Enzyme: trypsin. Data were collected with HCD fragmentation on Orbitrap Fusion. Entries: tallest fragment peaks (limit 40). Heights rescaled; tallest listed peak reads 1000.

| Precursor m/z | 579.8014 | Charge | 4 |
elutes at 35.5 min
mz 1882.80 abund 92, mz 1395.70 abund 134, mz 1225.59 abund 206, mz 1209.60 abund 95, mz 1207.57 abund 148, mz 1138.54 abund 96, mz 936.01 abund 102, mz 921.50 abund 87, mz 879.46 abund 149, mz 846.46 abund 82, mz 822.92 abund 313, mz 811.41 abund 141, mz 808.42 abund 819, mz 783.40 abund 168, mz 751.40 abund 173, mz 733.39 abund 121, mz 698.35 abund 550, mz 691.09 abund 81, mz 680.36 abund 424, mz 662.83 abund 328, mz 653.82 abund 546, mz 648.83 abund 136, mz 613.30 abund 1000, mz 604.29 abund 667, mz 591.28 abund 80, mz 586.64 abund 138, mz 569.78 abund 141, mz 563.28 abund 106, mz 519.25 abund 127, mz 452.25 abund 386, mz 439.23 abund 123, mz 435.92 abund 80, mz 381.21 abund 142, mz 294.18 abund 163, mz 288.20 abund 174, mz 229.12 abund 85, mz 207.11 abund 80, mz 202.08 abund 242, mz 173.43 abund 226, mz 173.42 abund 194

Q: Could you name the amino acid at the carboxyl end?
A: It is lysine (K).

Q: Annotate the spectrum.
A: {"294.18": "y2", "381.21": "y3", "452.25": "y4", "680.36": "y6", "751.40": "y7", "808.42": "y8", "921.50": "y9", "439.23": "b4", "811.41": "b7", "1138.54": "b10", "569.78": "b10(2+)", "1225.59": "b11", "613.30": "b11(2+)", "662.83": "b12(2+)", "1395.70": "b13", "698.35": "b13(2+)", "783.40": "b15(2+)", "563.28": "y5-H2O", "733.39": "y7-H2O", "1207.57": "b11-H2O", "604.29": "b11-H2O(2+)", "653.82": "b12-H2O(2+)", "229.12": "internal VE"}

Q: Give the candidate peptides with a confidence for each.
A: TSHLTRDPTESVAIGAVEASFK, probability 99%

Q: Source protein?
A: Pyruvate kinase (pk, B5DGU1, Salmo salar), residues 400 to 421.

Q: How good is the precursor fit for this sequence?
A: The m/z should be 579.8012 in theory, so the error is +0.3 ppm.